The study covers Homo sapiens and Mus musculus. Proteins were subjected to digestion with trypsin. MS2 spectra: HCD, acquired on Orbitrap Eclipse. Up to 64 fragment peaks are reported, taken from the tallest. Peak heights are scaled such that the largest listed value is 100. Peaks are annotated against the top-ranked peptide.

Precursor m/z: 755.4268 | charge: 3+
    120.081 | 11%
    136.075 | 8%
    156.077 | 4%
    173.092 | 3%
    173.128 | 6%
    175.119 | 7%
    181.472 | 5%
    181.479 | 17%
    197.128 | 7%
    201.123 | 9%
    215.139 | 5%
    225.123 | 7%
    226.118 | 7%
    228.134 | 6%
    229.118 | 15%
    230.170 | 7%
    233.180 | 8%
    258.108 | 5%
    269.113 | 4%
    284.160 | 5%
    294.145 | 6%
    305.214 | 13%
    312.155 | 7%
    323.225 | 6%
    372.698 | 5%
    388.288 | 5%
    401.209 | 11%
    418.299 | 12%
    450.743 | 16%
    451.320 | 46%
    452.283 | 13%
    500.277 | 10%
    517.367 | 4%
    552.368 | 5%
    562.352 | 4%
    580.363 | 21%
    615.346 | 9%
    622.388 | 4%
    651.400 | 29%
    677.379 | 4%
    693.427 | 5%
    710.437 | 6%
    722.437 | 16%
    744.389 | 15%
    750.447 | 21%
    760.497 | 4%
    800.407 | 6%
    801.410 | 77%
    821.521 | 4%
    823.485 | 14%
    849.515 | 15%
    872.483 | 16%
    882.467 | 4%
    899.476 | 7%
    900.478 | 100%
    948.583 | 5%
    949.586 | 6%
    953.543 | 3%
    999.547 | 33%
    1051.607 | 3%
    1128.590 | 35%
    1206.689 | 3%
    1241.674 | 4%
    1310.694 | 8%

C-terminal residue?
Lysine (K)

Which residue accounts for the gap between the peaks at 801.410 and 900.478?
The separation is 99.068, consistent with valine (V) at residue mass 99.068.

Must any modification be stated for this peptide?
Yes (a TMTpro tag on the N-terminus and a TMTpro tag on K15).

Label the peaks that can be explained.
  451.320 y1
  580.363 y2
  651.400 y3
  722.437 y4
  823.485 y5
  452.283 b1
  615.346 b2
  744.389 b3
  801.410 b4
  900.478 b5
  999.547 b6
  1128.590 b7
  1241.674 b8
  562.352 y2-H2O
  882.467 b5-H2O
  1310.694 b9-H2O
  872.483 a5
  173.092 int(TA)
  173.128 int(LS-CO)
  197.128 int(LT-H2O)
  201.123 int(LS)
  215.139 int(LT)
  229.118 int(VE)
  120.081 imm(F)
  136.075 imm(Y)
  305.214 whole tag

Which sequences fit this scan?
[+304.2071]-FYEGVVELSLTAAEK[+304.2071] (confident, 99%)

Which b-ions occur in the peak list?
b1, b2, b3, b4, b5, b6, b7 and b8.